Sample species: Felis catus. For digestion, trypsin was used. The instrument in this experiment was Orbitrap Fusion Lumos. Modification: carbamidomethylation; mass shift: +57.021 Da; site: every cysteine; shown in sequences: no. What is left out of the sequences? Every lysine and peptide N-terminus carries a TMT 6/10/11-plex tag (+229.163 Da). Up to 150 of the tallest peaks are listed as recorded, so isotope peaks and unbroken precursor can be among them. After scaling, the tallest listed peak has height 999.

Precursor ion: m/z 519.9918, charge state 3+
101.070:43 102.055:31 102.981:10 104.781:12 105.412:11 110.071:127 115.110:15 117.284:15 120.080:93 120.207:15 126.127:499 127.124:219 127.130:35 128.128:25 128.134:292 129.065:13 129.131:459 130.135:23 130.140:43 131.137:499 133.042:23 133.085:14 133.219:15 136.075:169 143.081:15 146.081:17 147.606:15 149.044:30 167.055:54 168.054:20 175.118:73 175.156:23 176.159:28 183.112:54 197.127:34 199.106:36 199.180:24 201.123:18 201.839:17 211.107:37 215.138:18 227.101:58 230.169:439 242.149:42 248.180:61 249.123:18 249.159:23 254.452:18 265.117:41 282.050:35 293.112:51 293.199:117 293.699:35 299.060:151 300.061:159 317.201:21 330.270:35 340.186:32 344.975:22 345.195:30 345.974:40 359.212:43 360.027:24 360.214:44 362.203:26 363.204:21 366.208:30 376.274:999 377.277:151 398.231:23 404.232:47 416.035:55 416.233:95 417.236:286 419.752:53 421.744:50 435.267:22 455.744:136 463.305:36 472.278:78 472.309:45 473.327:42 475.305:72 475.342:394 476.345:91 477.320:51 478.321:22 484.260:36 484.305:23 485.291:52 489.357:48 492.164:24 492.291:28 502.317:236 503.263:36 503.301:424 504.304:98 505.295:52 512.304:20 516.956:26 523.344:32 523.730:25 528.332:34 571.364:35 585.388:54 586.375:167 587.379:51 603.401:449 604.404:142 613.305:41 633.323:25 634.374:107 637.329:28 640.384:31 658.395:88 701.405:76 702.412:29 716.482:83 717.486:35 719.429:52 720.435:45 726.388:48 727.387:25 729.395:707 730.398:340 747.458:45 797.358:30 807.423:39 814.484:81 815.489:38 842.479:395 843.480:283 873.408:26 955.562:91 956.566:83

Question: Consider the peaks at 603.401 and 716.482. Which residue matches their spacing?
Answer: The gap is 113.081, which matches leucine or isoleucine (L/I), residue mass 113.084.

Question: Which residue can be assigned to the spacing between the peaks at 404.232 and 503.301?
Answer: They sit 99.069 apart, and that matches valine (V) (residue mass 99.068).

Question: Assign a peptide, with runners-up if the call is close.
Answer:
  SSVPELIQVK | secure, 99%

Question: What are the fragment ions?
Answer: 101.070 = Q immonium, 102.055 = E immonium, 126.127 = tag reporter, 127.124 = tag reporter, 127.130 = tag reporter, 128.128 = tag reporter, 128.134 = tag reporter, 129.131 = tag reporter, 130.135 = tag reporter, 130.140 = tag reporter, 131.137 = tag reporter, 197.127 = internal VP, 199.106 = internal PE-CO, 227.101 = internal PE, 230.169 = intact tag, 242.149 = internal IQ, 317.201 = b1, 340.186 = internal PEL, 376.274 = y1, 377.277 = y1+i, 404.232 = b2, 475.305 = a3, 475.342 = y2, 476.345 = y2+i, 485.291 = b3-H2O, 503.301 = b3, 504.304 = b3+i, 528.332 = y7(2+), 585.388 = y3-H2O, 586.375 = y3-NH3, 587.379 = y3-NH3+i, 603.401 = y3, 604.404 = y3+i, 701.405 = a5, 702.412 = a5+i, 716.482 = y4, 717.486 = y4+i, 729.395 = b5, 730.398 = b5+i, 814.484 = a6, 815.489 = a6+i, 842.479 = b6, 843.480 = b6+i, 955.562 = b7, 956.566 = b7+i

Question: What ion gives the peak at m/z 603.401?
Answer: The ion y3 gives the peak at m/z 603.401; it corresponds to the last 3 residues (QVK), charge 1+.

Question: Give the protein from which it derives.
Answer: Amino acid transporter (SLC1A5, A0ABI8AG47), residues 494 to 503.

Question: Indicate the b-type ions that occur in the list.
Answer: b1, b2, b3, b5, b6 and b7.

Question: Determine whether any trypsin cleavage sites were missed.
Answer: No missed cleavages.